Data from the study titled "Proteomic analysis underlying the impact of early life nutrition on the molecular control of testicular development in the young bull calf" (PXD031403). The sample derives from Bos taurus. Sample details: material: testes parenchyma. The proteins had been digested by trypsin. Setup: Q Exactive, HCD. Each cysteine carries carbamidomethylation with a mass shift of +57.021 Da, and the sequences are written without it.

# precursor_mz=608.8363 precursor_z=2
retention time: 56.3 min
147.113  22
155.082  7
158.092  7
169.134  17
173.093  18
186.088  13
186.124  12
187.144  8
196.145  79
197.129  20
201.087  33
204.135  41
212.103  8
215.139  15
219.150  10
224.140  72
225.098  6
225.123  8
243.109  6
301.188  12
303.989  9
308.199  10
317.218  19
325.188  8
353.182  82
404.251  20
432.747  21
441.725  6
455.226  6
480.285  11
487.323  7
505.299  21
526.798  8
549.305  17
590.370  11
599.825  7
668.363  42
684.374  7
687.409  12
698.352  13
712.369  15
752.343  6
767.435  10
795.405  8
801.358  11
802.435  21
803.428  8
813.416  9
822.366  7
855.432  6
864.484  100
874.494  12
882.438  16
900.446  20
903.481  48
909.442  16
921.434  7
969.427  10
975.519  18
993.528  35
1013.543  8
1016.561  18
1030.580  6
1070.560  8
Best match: QLE[-18.0106]PVYTSLGK, 0.70
Annotation: 147.113 y(1)+ | 169.134 internal PV-CO | 186.124 y(2)-H2O+ | 197.129 internal PV | 204.135 y(2)+ | 224.140 b(2)-H2O+ | 225.123 b(2)-NH3+ | 317.218 y(3)+ | 325.188 a(3)+ | 353.182 b(3)+ | 404.251 y(4)+ | 432.747 y(8)++ | 505.299 y(5)+ | 549.305 b(5)+ | 599.825 precursor-H2O++ | 668.363 y(6)+ | 684.374 a(6)+ | 712.369 b(6)+ | 767.435 y(7)+ | 795.405 b(7)-H2O+ | 813.416 b(7)+ | 864.484 y(8)+ | 882.438 b(8)-H2O+ | 900.446 b(8)+ | 975.519 y(9)+ | 1013.543 b(9)+ | 1070.560 b(10)+